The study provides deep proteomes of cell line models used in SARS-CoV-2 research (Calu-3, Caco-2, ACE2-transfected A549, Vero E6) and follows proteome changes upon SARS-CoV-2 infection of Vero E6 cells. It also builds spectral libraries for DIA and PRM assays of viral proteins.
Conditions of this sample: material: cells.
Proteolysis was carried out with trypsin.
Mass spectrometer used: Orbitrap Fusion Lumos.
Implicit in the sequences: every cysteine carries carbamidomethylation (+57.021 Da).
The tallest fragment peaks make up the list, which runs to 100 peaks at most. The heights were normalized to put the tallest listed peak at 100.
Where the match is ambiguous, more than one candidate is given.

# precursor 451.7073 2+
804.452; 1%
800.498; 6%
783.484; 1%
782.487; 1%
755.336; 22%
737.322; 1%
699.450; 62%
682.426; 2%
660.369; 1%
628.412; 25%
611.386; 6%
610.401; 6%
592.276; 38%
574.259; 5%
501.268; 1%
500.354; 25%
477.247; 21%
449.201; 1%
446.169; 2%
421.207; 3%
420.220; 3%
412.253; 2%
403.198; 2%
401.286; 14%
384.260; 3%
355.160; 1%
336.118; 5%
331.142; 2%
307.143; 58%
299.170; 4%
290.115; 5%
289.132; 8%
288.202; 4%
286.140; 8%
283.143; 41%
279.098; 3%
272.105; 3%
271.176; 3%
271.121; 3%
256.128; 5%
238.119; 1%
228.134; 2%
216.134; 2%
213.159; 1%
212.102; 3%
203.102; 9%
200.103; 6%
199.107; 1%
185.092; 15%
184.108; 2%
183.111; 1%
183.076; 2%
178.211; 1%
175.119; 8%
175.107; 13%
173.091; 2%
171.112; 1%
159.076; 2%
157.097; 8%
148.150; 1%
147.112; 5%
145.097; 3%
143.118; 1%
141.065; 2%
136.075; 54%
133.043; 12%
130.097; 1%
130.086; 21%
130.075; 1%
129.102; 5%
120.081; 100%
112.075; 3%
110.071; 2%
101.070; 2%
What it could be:
1. FYDGICK 99%
Mods: only the fixed ones
Formula: C41H59N9O12S
Calculated monoisotopic mass: 901.4004 Da
Explained intensity: 60%
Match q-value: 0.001
Observed mass: 901.400 Da
Fragment ions:
* 147.11 = y1+
* 307.14 = y2+
* 477.25 = y4+
* 592.28 = y5+
* 755.34 = y6+
* 129.10 = y1-H2O+
* 130.09 = y1-NH3+
* 289.13 = y2-H2O+
* 290.12 = y2-NH3+
* 403.20 = y3-NH3+
* 574.26 = y5-H2O+
* 737.32 = y6-H2O+
* 283.14 = a2+
* 143.12 = internal GI-CO
* 171.11 = internal GI
* 279.10 = internal YD
* 286.14 = internal DGI
* 331.14 = internal GIC
* 336.12 = internal YDG
* 446.17 = internal DGIC
* 449.20 = internal YDGI
* 120.08 = imm. F
* 133.04 = imm. C(cam)
* 136.08 = imm. Y